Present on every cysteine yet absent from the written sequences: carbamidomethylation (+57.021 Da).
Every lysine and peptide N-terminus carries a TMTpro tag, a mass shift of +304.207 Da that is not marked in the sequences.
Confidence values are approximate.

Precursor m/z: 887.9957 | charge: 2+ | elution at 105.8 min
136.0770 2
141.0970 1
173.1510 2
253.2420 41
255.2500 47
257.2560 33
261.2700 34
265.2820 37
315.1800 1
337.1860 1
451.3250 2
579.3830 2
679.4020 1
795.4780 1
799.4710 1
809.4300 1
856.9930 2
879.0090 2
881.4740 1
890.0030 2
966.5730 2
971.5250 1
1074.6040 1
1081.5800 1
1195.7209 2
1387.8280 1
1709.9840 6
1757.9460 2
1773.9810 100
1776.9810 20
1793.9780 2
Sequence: SLFGSVADDQK
Match probability: 65%
Peaks accounted for: 451.3250 -> y1, 579.3830 -> y2, 809.4300 -> y4, 966.5730 -> b7, 1081.5800 -> b8, 879.0090 -> parent-H2O²⁺

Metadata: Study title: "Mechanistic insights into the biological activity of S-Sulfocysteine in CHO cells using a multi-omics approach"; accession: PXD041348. The sample under study is from Cricetulus griseus. The sample: run type: fraction series; strain: CHO-K1 GS; material: cells; extract: tryptic peptides, high pH reversed-phase fraction; fraction: fraction 3. Peptides were produced with trypsin as the protease. The instrument was timsTOF Pro.